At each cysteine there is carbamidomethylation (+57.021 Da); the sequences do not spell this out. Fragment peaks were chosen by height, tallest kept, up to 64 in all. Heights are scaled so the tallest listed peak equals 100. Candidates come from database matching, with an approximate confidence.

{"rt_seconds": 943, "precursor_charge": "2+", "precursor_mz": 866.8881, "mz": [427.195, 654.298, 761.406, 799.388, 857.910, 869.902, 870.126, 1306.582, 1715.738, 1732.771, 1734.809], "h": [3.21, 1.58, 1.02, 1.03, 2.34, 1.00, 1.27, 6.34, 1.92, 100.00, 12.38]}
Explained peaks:
- 1732.77: p
- 1306.58: y11
- 427.20: b4
Peptide call: STTHPGADLQENFCR - 0.60 or anything else - 0.40
Measured neutral mass: 1731.762 Da

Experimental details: The sample was sourced from Homo sapiens. The enzyme used for digestion was trypsin. Instrument for these spectra: maXis.